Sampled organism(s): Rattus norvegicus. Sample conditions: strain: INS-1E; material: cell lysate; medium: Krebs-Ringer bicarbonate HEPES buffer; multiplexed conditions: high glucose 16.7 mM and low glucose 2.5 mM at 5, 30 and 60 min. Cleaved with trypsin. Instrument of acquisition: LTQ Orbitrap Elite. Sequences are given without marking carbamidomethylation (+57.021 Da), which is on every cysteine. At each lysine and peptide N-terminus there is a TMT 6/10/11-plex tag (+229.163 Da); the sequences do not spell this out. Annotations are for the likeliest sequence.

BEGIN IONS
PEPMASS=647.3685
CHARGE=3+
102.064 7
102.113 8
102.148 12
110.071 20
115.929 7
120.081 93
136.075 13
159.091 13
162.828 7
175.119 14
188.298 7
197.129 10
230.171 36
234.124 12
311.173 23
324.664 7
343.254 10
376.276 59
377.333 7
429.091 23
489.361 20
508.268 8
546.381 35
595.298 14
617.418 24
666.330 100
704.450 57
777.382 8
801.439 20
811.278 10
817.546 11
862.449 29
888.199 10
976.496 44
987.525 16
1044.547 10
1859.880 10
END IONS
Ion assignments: 376.276 y1 +K; 489.361 y2 +L; 546.381 y3 +G; 617.418 y4 +A; 704.450 y5 +S; 817.546 y6 +I; 508.268 b2 +DY; 595.298 b3 +S; 666.330 b4 +A; 862.449 b6 +PV; 976.496 b7 +N; 197.129 int. PV; 311.173 int. PVN; 120.081 F immonium; 136.075 Y immonium; 230.171 tag ion
Candidates:
- DYSAPVNFISAGLK, 99%
PTMs: only the fixed ones
Elemental formula: C84[13C]8H144N18[15N]2O25
Share of listed intensity explained: 71%
Bond coverage: 11 of 13
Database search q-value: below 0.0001
Protein match: Tuftelin-interacting protein 11 (Tfip11, Q5U2Y6)
Organism: Rattus norvegicus